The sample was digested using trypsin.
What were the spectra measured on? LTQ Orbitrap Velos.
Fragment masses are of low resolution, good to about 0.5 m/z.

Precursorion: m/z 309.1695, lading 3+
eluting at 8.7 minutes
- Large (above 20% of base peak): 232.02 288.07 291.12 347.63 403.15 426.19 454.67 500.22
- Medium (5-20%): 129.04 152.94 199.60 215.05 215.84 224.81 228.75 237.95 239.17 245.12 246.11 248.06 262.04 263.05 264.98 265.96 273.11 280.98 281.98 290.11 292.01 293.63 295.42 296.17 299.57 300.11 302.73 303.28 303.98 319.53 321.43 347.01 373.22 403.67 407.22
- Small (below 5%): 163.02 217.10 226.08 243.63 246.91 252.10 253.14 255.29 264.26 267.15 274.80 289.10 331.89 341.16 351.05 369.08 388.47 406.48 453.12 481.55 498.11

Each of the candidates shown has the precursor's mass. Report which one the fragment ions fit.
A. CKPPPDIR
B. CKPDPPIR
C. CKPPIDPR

CKPPPDIR, candidate A. In terms of matched b and y ions, the counts are 9 for A, 5 for B and 5 for C.

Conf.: 95%
What each peak is: 288.07 y2 | 403.15 y3 | 500.22 y4 | 299.57 y5²⁺ | 347.63 y6²⁺ | 232.02 b2 | 426.19 b4 | 262.04 b5²⁺ | 319.53 b6²⁺ | 215.05 b2-NH3 | 303.28 parent-H2O³⁺